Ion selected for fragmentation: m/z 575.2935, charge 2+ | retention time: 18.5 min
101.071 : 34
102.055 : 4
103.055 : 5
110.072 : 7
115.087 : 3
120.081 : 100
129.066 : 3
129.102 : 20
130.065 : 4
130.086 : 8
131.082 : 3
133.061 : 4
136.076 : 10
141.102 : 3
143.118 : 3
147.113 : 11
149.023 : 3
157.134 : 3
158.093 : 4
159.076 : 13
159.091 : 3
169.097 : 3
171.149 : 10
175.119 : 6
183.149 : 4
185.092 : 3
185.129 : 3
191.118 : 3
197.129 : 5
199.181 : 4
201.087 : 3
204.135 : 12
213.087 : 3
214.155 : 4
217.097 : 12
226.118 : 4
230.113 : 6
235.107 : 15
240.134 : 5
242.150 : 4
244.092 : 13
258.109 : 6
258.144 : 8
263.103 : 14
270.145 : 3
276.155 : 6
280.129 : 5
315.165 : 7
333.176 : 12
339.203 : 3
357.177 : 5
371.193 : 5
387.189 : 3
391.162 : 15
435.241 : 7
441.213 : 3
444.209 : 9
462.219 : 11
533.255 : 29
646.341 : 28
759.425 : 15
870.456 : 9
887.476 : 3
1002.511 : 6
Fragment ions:
m/z 147.113: y(1)
m/z 333.176: y(2)
m/z 462.219: y(3)
m/z 533.255: y(4)
m/z 646.341: y(5)
m/z 759.425: y(6)
m/z 887.476: y(7)
m/z 1002.511: y(8)
m/z 263.103: b(2)
m/z 391.162: b(3)
m/z 129.102: y(1)-H2O
m/z 130.086: y(1)-NH3
m/z 315.165: y(2)-H2O
m/z 444.209: y(3)-H2O
m/z 870.456: y(7)-NH3
m/z 435.241: y(7)-H2O++
m/z 235.107: a(2)
m/z 157.134: internal LA-CO
m/z 185.129: internal LA
m/z 201.087: internal AE
m/z 214.155: internal QL-CO
m/z 242.150: internal QL
m/z 244.092: internal DQ
m/z 357.177: internal DQL
m/z 101.071: imm. Q
m/z 102.055: imm. E
m/z 120.081: imm. F
Possible identities:
  FDQLLAEE[Carbamidomethyl]K 40%
  FDQLLAE[Carbamidomethyl]EK 35%
  another sequence or form 25%
Too few site-determining ions to place the modification firmly.

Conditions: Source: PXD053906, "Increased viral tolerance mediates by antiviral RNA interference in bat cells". Species of origin: Pteropus alecto. Experimental condition: strain: PaKi (bat kidney cell line); material: cell lysate immunoprecipitate; treatment: Sindbis virus (SINV-GFP) infection; dose: MOI 0.5; time: 24 h post infection; extract: J2 anti-dsRNA antibody pull-down. Protease for the digest: trypsin. Fragment spectra were generated by HCD and measured on Q Exactive HF.